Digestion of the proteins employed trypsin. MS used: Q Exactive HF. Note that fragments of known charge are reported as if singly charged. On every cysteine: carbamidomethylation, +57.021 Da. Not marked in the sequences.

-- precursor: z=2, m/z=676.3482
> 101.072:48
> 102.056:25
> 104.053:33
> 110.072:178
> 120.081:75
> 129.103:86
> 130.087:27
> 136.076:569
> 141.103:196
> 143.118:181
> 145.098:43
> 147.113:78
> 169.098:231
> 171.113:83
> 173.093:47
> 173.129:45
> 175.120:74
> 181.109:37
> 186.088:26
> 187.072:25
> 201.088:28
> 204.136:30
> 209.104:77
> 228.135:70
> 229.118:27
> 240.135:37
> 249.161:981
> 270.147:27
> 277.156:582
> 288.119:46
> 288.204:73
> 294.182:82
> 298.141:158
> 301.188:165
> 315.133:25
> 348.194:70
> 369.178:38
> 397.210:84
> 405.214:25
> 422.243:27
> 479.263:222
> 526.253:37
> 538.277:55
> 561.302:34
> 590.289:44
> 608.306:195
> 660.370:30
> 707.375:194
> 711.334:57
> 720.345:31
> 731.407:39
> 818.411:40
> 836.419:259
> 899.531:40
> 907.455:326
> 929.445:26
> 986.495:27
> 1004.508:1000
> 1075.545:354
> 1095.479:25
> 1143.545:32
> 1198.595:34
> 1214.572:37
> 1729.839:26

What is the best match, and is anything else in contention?
YIAPAEVEGQFK [99%]

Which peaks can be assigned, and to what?
1004.508 (y9) | 249.161 (a2) | 277.156 (b2) | 136.076 (immonium Y) | 1075.545 (y10) | 907.455 (y8) | 836.419 (y7) | 169.098 (internal-AP) | 479.263 (y4) | 141.103 (internal-AP-28) | 608.306 (y5) | 707.375 (y6) | 298.141 (internal-PAE) | 129.103 (y1-18) | 397.210 (internal-PAEV) | 294.182 (y2) | 147.113 (y1) | 120.081 (immonium F) | 348.194 (b3) | 538.277 (y10(2+)) | 101.072 (immonium Q) | 173.093 (internal-AE-28) | 818.411 (y7-18) | 369.178 (internal-APAE) | 240.135 (internal-APA) | 526.253 (internal-PAEVE) | 201.088 (internal-AE) | 986.495 (y9-18) | 130.087 (y1-17) | 422.243 (y3) | 229.118 (internal-EV) | 186.088 (internal-GQ) | 102.056 (immonium E) | 187.072 (internal-EG) | 405.214 (y3-17) | 315.133 (internal-EGQ)

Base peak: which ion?
m/z 1004.508 represents y9, namely the last 9 residues (PAEVEGQFK), charge 1+.